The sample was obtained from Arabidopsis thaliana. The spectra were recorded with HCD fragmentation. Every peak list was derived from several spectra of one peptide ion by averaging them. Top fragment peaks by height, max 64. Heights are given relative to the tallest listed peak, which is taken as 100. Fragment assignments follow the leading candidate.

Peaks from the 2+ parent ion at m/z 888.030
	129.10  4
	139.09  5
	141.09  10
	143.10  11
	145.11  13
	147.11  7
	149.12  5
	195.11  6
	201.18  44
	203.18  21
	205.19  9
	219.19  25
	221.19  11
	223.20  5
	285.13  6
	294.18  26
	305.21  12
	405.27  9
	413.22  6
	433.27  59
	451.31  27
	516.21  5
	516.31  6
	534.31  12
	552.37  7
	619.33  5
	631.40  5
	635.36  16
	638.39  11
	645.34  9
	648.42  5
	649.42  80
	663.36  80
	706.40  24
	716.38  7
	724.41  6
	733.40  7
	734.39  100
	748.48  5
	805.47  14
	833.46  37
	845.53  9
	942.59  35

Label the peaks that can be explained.
- y(1)+, 451.31
- y(2)+, 552.37
- y(3)+, 649.42
- y(4)+, 748.48
- y(5)+, 845.53
- y(6)+, 942.59
- b(1)+, 433.27
- b(2)+, 534.31
- b(3)+, 663.36
- b(4)+, 734.39
- b(5)+, 833.46
- y(3)-H2O+, 631.40
- b(2)-H2O+, 516.31
- b(3)-H2O+, 645.34
- b(4)-H2O+, 716.38
- a(1)+, 405.27
- a(3)+, 635.36
- a(4)+, 706.40
- a(5)+, 805.47
- int PP, 195.11
- int VPP, 294.18
- intact tag, 305.21

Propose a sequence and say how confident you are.
(+304.21)-QTEAVPPVPTK(+304.21) (prob. 0.99)

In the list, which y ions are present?
y1, y2, y3, y4, y5 and y6.

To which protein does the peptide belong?
Probable elongation factor 1-gamma 2 (At1g57720, Q9FVT2), residues 208 to 218.